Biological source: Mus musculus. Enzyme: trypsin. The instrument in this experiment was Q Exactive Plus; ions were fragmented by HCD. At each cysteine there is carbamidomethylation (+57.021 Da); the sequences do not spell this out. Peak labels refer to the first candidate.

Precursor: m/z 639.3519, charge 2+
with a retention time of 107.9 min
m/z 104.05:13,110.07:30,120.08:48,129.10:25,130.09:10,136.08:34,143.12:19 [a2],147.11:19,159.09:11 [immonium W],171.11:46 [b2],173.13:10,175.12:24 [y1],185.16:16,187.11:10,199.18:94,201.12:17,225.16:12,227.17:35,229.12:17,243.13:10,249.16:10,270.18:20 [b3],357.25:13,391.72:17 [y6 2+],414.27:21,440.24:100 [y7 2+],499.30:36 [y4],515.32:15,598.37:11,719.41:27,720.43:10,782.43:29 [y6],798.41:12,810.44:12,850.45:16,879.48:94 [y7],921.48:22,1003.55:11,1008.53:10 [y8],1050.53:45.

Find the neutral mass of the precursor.
The neutral mass is 1276.689 Da, from (m/z − 1.00728) × 2.

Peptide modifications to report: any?
None to report.

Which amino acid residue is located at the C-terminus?
Arginine, R.

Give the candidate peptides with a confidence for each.
VAVEPPWPLNR
Conf.: 99%

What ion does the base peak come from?
The m/z 440.24 peak is y7 2+, meaning the last 7 residues (PPWPLNR), charge 2+.

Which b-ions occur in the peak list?
b2 and b3.

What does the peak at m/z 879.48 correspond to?
Identity of m/z 879.48: y7 - the last 7 residues (PPWPLNR), charge 1+.